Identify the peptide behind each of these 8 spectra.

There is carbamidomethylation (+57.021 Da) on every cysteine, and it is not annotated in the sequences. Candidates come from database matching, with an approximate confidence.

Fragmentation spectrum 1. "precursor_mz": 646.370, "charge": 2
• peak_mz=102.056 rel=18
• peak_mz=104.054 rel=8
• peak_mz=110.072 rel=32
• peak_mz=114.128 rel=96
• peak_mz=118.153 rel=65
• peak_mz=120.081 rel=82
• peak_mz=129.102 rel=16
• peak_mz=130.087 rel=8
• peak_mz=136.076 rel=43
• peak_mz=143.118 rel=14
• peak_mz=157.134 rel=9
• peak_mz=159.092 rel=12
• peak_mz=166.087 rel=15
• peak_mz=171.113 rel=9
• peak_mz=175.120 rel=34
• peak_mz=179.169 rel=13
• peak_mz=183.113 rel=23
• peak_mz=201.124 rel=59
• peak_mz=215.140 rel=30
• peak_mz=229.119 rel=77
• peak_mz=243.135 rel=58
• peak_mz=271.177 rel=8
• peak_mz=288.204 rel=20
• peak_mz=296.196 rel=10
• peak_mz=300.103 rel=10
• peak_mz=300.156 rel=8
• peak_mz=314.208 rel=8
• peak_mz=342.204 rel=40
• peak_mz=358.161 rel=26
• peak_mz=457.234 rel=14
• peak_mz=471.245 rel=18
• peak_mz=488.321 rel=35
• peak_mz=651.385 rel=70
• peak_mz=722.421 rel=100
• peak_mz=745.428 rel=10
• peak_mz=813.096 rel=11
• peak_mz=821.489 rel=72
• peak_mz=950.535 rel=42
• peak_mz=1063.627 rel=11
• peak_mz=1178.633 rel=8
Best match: LDIEVAYSLLR (0.99)
Observed mass: 1290.725 Da
Residues whose order the peaks leave open: L1-D2, S8-L9
Matched peaks: {"175.120": "y1", "288.204": "y2", "488.321": "y4", "651.385": "y5", "722.421": "y6", "821.489": "y7", "950.535": "y8", "1063.627": "y9", "229.119": "b2", "342.204": "b3", "471.245": "b4", "271.177": "y2-NH3", "201.124": "a2", "314.208": "a3", "143.118": "int(VA-CO)", "171.113": "int(VA)", "215.140": "int(IE-CO)", "243.135": "int(IE)", "300.156": "int(EVA)", "358.161": "int(DIE)", "457.234": "int(DIEV)", "102.056": "imm. E", "136.076": "imm. Y"}

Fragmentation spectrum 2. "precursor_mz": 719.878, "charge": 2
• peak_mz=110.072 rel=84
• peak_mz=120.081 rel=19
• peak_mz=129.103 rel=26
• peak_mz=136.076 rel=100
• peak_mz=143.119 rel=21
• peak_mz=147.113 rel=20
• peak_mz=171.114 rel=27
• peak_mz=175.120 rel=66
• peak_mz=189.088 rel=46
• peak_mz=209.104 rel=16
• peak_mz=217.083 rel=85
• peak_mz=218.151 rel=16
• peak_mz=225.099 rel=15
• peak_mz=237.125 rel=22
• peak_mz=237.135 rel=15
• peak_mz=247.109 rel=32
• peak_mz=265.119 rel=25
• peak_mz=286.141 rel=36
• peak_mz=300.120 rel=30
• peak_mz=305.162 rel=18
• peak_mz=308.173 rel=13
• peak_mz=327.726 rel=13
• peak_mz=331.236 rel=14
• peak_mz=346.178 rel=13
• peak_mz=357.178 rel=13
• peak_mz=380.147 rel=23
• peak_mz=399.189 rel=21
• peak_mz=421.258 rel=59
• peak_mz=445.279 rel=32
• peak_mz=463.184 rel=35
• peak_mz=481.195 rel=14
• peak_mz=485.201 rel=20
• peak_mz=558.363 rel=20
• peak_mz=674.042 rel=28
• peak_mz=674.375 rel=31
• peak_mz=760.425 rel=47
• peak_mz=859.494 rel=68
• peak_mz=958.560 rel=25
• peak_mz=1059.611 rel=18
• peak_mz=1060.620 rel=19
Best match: SQ(+0.98)YTVVSDINLAK (0.99)
Observed mass: 1437.741 Da
Residues whose order the peaks leave open: S1-Q2, S7-D8
Matched peaks: {"147.113": "y1", "218.151": "y2", "331.236": "y3", "445.279": "y4", "558.363": "y5", "760.425": "y7", "859.494": "y8", "958.560": "y9", "1059.611": "y10", "217.083": "b2", "380.147": "b3", "481.195": "b4", "129.103": "y1-H2O", "463.184": "b4-H2O", "189.088": "a2", "237.125": "int(YT-CO)", "247.109": "int(YT-H2O)", "265.119": "int(YT)", "136.076": "imm. Y", "1060.620": "y10+i"}

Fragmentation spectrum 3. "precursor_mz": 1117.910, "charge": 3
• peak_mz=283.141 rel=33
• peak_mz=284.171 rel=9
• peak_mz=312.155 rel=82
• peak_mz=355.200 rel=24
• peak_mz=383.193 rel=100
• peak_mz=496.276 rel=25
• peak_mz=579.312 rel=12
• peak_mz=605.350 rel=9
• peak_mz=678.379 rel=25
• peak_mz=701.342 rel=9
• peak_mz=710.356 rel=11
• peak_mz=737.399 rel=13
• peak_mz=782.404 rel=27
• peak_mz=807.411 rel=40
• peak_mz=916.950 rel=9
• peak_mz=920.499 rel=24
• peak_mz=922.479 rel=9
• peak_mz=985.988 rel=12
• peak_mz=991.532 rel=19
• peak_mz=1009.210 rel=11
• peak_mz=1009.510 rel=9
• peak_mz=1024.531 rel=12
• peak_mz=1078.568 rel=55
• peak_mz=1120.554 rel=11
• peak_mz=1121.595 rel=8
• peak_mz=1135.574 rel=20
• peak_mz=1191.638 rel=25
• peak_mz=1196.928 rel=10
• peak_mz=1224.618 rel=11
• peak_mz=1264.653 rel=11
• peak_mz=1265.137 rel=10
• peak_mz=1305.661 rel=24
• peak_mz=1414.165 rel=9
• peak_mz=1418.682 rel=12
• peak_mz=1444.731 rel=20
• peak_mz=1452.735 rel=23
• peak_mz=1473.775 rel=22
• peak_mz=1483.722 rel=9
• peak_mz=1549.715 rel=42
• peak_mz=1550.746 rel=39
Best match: (+42.01)-GKKVADALTNAVAHVDDMPNALSALSDLHAHK (0.90)
Observed mass: 3350.708 Da
Residues whose order the peaks leave open: G1-M18, P19-A21, S26-D27, L28-A30, H31-K32
Matched peaks: {"284.171": "y2", "605.350": "y5", "807.411": "y7", "920.499": "y8", "991.532": "y9", "496.276": "y9(2+)", "1078.568": "y10", "1191.638": "y11", "1473.775": "y14", "737.399": "y14(2+)", "1264.653": "b25-NH3(2+)", "283.141": "int(PNA)"}

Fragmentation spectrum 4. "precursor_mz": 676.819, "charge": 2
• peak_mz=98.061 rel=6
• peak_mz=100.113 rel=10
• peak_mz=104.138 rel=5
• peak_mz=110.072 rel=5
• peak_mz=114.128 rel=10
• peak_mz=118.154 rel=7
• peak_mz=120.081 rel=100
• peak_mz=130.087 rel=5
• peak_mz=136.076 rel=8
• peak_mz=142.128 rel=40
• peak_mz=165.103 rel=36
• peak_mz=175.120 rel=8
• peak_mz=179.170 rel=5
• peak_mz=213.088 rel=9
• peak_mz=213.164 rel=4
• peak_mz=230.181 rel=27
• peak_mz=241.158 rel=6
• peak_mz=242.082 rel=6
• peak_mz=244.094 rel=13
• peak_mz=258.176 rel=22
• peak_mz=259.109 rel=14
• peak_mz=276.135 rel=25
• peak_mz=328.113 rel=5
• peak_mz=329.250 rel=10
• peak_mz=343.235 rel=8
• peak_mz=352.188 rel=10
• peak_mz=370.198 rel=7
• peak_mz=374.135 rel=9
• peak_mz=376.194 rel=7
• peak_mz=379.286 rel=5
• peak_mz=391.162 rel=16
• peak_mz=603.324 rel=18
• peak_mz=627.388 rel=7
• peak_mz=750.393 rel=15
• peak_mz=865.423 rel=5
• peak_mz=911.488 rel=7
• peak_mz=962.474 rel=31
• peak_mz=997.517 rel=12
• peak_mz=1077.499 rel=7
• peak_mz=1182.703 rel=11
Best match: FQDPDFGGLSGGR (0.99)
Observed mass: 1351.623 Da
Residues whose order the peaks leave open: F1-Q2, G7-L9, S10-G12
Matched peaks: {"175.120": "y1", "376.194": "y4", "603.324": "y7", "750.393": "y8", "865.423": "y9", "962.474": "y10", "1077.499": "y11", "276.135": "b2", "391.162": "b3", "259.109": "b2-NH3", "374.135": "b3-NH3", "213.088": "int(DP)", "244.094": "int(QD)", "328.113": "int(DPD)", "120.081": "imm. F"}

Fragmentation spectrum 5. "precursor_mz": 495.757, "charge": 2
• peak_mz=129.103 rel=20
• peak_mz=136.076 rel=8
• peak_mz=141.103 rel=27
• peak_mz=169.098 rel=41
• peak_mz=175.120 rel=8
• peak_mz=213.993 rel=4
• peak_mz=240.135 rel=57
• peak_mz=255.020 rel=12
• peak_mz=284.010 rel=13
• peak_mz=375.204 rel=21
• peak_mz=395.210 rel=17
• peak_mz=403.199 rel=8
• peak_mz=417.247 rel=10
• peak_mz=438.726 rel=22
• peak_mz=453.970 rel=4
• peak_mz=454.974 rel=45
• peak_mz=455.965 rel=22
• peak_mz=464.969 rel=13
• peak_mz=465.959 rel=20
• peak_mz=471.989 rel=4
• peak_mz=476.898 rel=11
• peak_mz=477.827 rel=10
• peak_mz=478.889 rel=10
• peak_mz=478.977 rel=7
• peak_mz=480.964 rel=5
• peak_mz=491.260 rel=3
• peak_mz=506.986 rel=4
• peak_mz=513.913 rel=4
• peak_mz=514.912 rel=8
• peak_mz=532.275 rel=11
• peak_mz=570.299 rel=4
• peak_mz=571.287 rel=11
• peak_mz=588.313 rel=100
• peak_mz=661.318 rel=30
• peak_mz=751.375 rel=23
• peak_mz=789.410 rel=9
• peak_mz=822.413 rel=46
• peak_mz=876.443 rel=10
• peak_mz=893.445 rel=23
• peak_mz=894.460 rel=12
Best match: PAAYPSTAGR (0.99)
Observed mass: 989.499 Da
Residues whose order the peaks leave open: S6-G9
Matched peaks: {"175.120": "y1", "491.260": "y5", "588.313": "y6", "751.375": "y7", "822.413": "y8", "893.445": "y9", "169.098": "b2", "240.135": "b3", "403.199": "b4", "570.299": "y6-H2O", "571.287": "y6-NH3", "141.103": "a2", "375.204": "a4", "136.076": "imm. Y"}

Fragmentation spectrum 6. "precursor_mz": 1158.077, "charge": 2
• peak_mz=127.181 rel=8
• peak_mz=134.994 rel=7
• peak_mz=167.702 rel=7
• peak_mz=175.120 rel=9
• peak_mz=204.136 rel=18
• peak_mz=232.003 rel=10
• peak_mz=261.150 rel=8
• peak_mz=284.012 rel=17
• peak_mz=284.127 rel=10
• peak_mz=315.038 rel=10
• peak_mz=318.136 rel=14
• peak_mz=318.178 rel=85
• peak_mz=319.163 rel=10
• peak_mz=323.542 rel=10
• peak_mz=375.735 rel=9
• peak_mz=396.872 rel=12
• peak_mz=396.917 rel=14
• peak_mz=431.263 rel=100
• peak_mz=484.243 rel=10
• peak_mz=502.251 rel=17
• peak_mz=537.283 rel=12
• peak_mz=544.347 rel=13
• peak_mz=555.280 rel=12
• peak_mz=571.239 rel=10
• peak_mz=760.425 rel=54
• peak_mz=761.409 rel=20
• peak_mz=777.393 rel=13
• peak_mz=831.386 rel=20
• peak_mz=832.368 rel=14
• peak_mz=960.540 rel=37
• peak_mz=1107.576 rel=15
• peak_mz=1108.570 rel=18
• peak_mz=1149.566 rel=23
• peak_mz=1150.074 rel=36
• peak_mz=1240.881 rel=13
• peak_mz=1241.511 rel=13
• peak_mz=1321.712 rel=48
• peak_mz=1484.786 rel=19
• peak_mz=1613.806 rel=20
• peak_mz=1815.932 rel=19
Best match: STELAAEEYTLM(+15.99)SIDTIINGK (0.99)
Observed mass: 2314.139 Da
Residues whose order the peaks leave open: S1-A5, A6-E7, T10-L11, S13-I14, D15-T16, G20-K21
Matched peaks: {"204.136": "y2", "318.178": "y3", "431.263": "y4", "544.347": "y5", "760.425": "y7", "960.540": "y9", "1107.576": "y10", "1321.712": "y12", "1484.786": "y13", "1613.806": "y14", "502.251": "b5", "831.386": "b8", "484.243": "b5-H2O", "555.280": "b6-H2O", "1149.566": "prec-NH3(2+)", "1108.570": "y10+i", "1150.074": "prec-NH3(2+)+i"}

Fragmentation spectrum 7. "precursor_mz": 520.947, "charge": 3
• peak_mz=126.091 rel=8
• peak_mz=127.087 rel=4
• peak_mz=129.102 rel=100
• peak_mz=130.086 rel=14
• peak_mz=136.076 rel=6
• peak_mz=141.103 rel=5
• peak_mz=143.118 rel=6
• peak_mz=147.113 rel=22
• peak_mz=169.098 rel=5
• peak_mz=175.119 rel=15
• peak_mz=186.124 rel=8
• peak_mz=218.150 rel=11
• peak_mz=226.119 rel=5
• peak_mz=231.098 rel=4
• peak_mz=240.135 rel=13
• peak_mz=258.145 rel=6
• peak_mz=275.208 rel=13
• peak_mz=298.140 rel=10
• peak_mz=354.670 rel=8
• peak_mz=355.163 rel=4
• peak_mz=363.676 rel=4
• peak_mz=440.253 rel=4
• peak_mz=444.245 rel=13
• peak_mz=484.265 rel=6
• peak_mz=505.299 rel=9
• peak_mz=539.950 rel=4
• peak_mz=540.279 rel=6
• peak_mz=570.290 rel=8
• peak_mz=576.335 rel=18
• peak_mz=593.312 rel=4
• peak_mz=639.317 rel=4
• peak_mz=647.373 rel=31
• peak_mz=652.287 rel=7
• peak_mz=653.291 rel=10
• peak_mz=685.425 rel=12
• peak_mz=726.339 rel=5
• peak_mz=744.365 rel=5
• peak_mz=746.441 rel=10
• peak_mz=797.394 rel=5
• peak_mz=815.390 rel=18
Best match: SGKPAESSAVAATEKK (0.99)
Observed mass: 1559.819 Da
Residues whose order the peaks leave open: S1-E6, S7-A9, T13-E14
Matched peaks: {"147.113": "y1", "275.208": "y2", "505.299": "y4", "576.335": "y5", "647.373": "y6", "746.441": "y7", "570.290": "b6", "815.390": "b9", "129.102": "y1-H2O", "130.086": "y1-NH3", "444.245": "y9-NH3(2+)", "639.317": "b7-H2O", "726.339": "b8-H2O", "363.676": "b8-H2O(2+)", "240.135": "int(SAV-H2O)", "258.145": "int(SAV)", "298.140": "int(PAE)"}

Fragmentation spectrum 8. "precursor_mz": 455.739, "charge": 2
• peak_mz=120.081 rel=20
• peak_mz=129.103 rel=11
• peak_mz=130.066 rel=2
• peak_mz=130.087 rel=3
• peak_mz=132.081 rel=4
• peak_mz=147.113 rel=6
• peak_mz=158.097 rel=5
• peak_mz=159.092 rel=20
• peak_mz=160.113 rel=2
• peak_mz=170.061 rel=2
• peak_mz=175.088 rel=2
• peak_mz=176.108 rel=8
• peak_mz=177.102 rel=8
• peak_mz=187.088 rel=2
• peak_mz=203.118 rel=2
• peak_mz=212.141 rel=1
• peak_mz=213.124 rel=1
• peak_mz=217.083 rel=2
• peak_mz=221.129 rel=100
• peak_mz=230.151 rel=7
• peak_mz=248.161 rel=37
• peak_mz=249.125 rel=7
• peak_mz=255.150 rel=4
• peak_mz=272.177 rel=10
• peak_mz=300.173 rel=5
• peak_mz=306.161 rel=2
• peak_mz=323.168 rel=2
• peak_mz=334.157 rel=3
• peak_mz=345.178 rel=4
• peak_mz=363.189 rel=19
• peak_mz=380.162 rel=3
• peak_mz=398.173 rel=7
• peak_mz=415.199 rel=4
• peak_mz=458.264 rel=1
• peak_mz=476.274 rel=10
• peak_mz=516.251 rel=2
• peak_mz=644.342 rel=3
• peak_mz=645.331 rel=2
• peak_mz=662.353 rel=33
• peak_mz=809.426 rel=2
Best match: TFWIDTK (0.99)
Observed mass: 909.463 Da
Residues whose order the peaks leave open: none
Matched peaks: {"147.113": "y1", "248.161": "y2", "363.189": "y3", "476.274": "y4", "662.353": "y5", "809.426": "y6", "249.125": "b2", "129.103": "y1-H2O", "130.087": "y1-NH3", "230.151": "y2-H2O", "345.178": "y3-H2O", "458.264": "y4-H2O", "644.342": "y5-H2O", "645.331": "y5-NH3", "323.168": "y5-NH3(2+)", "221.129": "a2", "217.083": "int(DT)", "272.177": "int(WI-CO)", "300.173": "int(WI)", "306.161": "int(FW-CO)", "334.157": "int(FW)", "415.199": "int(WID)", "516.251": "int(WIDT)", "120.081": "imm. F", "159.092": "imm. W"}

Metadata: The specimen is from Homo sapiens. For these spectra the fragmentation method was HCD.